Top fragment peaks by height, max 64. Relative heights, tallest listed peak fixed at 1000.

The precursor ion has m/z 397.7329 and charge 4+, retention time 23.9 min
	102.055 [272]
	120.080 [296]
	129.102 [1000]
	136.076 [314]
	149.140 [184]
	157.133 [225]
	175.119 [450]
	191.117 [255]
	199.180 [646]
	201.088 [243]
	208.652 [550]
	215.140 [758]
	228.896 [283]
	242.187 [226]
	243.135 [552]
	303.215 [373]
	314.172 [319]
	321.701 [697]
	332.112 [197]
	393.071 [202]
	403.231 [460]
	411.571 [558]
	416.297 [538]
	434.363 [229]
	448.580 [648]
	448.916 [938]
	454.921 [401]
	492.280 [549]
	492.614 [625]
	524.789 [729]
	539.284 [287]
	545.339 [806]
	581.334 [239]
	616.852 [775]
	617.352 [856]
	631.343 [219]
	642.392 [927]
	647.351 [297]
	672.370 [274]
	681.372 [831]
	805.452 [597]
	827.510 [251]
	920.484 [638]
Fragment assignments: 175.119 y1; 303.215 y2; 416.297 y3; 208.652 y3^2; 545.339 y4; 642.392 y5; 321.701 y5^2; 805.452 y6; 403.231 y6^2; 920.484 y7; 524.789 y8^2; 581.334 y9^2; 616.852 y10^2; 411.571 y10^3; 681.372 y11^2; 492.280 y12^3; 672.370 y11-H2O^2; 199.180 a2; 201.088 internal EA; 215.140 internal LE-CO; 242.187 internal LK; 243.135 internal LE; 314.172 internal LEA; 102.055 imm(E); 136.076 imm(Y); 492.614 y12^3+i; 617.352 y10^2+i
Proposed sequence: LLEALKDYPEIKR [0.99]
Chemical formula: C73H122N18O21; Calculated mass: 1586.9032 Da; Explained intensity: 71%; Backbone bonds with an ion: 12 of 12; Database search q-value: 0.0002; Source protein: Uncharacterized protein (CPZ25_016400, A0A4P9CB62); Residues: 234-246; Observed mass: 1586.902 Da

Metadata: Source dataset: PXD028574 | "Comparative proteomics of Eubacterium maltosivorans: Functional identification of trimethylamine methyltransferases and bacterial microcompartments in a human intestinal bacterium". The sample was obtained from Eubacterium maltosivorans. Sample conditions: material: cells; medium: basal medium with 2.5 g/L peptone and 2.5 g/L yeast extract; time: late exponential phase. Cleavage enzyme: trypsin. How were the spectra acquired? On Orbitrap Exploris 480, using HCD.